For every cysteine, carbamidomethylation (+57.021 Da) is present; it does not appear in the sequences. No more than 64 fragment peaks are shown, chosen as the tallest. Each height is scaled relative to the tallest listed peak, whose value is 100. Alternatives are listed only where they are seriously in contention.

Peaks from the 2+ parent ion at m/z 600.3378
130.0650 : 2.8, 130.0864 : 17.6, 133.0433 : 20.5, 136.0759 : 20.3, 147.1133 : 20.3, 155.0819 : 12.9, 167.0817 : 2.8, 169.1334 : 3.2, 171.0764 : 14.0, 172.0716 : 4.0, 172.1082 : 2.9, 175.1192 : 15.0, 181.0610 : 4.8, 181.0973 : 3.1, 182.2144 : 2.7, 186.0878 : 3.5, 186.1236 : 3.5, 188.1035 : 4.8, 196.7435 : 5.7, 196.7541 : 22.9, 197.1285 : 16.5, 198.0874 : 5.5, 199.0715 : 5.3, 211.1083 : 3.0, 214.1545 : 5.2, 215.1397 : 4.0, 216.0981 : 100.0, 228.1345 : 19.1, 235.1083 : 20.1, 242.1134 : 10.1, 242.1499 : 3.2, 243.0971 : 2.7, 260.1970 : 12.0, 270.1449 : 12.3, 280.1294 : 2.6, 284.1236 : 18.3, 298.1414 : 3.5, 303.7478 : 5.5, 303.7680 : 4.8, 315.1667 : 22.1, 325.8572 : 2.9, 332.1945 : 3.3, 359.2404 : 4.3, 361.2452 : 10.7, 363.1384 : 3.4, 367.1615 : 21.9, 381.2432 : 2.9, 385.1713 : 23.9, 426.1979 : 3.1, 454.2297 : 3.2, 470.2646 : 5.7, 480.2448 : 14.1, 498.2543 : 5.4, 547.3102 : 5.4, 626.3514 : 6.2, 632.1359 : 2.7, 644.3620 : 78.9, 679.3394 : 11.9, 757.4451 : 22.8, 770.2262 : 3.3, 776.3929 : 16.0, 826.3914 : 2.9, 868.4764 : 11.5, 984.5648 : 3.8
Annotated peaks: y1-NH3 at 130.0864; y1 at 147.1133; internal-PG at 155.0819; a2 at 188.1035; internal-TI-H2O at 197.1285; b2-H2O at 198.0874; b2-NH3 at 199.0715; internal-QL-CO at 214.1545; internal-TI at 215.1397; b2 at 216.0981; internal-VQ at 228.1345; internal-QL at 242.1499; y2 at 260.1970; internal-PGE at 284.1236; b3-NH3 at 298.1414; b3 at 315.1667; y3 at 361.2452; internal-PGET at 385.1713; b4-NH3 at 426.1979; internal-PGETI at 498.2543; y5 at 547.3102; y6-H2O at 626.3514; y6 at 644.3620; y7 at 757.4451; y8-NH3 at 868.4764; y9 at 984.5648
Peptide candidates:
1. TNVQLPGETIK - confident, 99%
Mods: none
Molecular formula: C52H90N14O18
Share of listed intensity explained: 60%
Source protein: Versican core protein (VCAN, A0A5F5PVK6)
Position in protein: 2940-2950
Order not shown by the fragments: T1-N2, G7-E8

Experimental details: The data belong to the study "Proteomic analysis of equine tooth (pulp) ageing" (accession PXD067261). Derived from Equus caballus. Protease for the digest: trypsin. The measurements were made on Q Exactive HF.